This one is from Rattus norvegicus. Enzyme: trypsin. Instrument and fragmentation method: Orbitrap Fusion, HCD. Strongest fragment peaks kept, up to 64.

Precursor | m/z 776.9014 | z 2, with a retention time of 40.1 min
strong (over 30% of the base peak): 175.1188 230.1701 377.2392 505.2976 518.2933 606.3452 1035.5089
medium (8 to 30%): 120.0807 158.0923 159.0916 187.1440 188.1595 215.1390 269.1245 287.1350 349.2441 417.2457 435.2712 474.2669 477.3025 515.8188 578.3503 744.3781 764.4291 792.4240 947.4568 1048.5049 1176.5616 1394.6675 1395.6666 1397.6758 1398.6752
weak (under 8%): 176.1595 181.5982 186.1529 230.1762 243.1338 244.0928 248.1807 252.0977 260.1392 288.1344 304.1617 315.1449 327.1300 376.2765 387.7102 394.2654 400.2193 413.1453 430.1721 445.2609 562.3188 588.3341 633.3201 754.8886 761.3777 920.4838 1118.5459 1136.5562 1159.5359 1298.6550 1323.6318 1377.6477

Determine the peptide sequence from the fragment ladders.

At charge 2+, a precursor m/z of 776.9014 gives a neutral mass of 1551.788 Da.

y ladder as read from the C-terminus, with water plus a proton (19.018) as the base:
y1 175.1188: +156.1010 = R
y2 304.1617: +129.0429 = E
y3 417.2457: +113.0840 = L/I
y4 518.2933: +101.0476 = T
y5 633.3201: +115.0268 = D
y6 761.3777: +128.0576 = Q
y7 947.4568: +186.0791 = W
y8 1048.5049: +101.0481 = T
y9 1176.5616: +128.0567 = Q
Whole peptide (MH+) minus the last y ion: 376.23 = F with the terminal +229.16

b series | from N-terminus | start H+ (1.007):
b1 377.2392: +376.2319 = F with the terminal +229.16
b2 505.2976: +128.0584 = Q
b3 606.3452: +101.0476 = T
b4 792.4240: +186.0788 = W
b5 920.4838: +128.0598 = Q
b6 1035.5089: +115.0251 = D
b7 1136.5562: +101.0473 = T
From: last b ion; to: whole peptide (MH+ - H2O); difference: 398.23 = a gap of unknown composition

Sequence matched: (tmt)-FQTWQDTLER (theoretical mass 1551.788 Da). Caveat: nothing in these steps tells L from I.

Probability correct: 0.99
Peak assignments:
ion	m/z
tag ion	230.1701
y4	518.2933
y1	175.1188
b3	606.3452
b2	505.2976
b6	1035.5089
b1	377.2392
a1	349.2441
W immonium	159.0916
b4	792.4240
a3	578.3503
y8	1048.5049
a4	764.4291
y2-NH3	287.1350
y9	1176.5616
a2	477.3025
y1-NH3	158.0923
int(TL-CO)	187.1440
F immonium	120.0807
y7	947.4568
int(TL)	215.1390
y3	417.2457
b5	920.4838
int(QD)	244.0928
b7	1136.5562
y2	304.1617
y6	761.3777
y5	633.3201
b3-H2O	588.3341
int(TW)	288.1344
y3-NH3	400.2193
int(WQ)	315.1449
y9-NH3	1159.5359
int(LE)	243.1338
b7-H2O	1118.5459
int(TW-CO)	260.1392
int(WQD)	430.1721